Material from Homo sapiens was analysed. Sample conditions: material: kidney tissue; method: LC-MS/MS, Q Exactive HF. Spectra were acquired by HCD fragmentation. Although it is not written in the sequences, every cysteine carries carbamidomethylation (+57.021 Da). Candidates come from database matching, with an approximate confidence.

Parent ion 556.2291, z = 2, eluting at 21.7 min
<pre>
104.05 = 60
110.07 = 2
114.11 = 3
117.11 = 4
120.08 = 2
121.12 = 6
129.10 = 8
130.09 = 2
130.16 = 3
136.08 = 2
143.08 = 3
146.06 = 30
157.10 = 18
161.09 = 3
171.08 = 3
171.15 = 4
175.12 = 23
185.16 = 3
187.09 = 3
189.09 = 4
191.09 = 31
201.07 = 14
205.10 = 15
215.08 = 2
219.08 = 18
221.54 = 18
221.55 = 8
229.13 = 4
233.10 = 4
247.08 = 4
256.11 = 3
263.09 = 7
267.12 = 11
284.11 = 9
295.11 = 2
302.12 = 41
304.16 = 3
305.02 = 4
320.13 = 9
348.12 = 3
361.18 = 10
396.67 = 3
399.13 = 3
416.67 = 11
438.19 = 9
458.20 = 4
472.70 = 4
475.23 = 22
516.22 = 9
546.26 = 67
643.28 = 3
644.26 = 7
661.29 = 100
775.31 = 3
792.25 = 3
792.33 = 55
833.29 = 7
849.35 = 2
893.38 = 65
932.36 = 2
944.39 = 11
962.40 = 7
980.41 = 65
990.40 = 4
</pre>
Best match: MSTMDANGER (0.99)
Precursor mass error: +0.2 ppm | Bonds covered: 9 of 9 | From protein: Spectrin beta chain, non-erythrocytic 2 (SPTBN2, O15020) | Residues whose order the peaks leave open: none
Fragment ions:
immonium M	104.05
int ST-CO	161.09
int ST-H2O	171.08
y1	175.12
int ST	189.09
a2	191.09
b2-H2O	201.07
int TM-CO	205.10
int TM-H2O	215.08
b2	219.08
int TM	233.10
int MD	247.08
b3-H2O	302.12
y2	304.16
b3	320.13
int TMD	348.12
y3	361.18
y7^2	396.67
y8-H2O^2	438.19
y4-NH3	458.20
y4	475.23
y5	546.26
y6-H2O	643.28
y6-NH3	644.26
y6	661.29
y7-NH3	775.31
y7	792.33
y8	893.38
y9-H2O	962.40
y9	980.41